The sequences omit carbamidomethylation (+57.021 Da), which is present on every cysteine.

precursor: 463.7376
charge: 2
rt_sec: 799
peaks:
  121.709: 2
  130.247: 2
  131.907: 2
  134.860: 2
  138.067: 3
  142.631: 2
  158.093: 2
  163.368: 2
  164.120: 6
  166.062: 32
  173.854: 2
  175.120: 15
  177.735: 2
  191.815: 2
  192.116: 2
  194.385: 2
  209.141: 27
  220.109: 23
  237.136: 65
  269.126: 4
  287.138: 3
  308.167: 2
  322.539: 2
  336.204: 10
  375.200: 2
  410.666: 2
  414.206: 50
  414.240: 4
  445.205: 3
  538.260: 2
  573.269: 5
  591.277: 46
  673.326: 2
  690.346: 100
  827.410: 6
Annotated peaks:
  175.120 y1
  375.200 y3
  591.277 y5
  690.346 y6
  827.410 y7
  414.206 y7 2+
  237.136 b2
  336.204 b3
  158.093 y1-NH3
  287.138 y2-NH3
  445.205 y4-NH3
  573.269 y5-H2O
  673.326 y6-NH3
  209.141 a2
Sequences that fit:
#1 VHVESAER [0.99]
Mods: none
Mass error: -1.2 ppm
Bonds covered: 5 of 7
From protein: Dedicator of cytokinesis protein 3 isoform X1 (LOC113502591, A0A7E5WH49)
Protein positions: 183-190
Precursor neutral mass: 925.461 Da
Order taken from the database: E4-S5, A6-E7

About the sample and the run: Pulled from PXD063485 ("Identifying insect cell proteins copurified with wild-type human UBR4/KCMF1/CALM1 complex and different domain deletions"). Sampled organism(s): Trichoplusia ni. Recorded for this sample: strain: High Five cells; material: purified recombinant human UBR4/KCMF1/CALM1 complex with copurified insect proteins; extract: HisTrap affinity and size-exclusion purification. Digest: trypsin. Instrument: Orbitrap Exploris 480, HCD.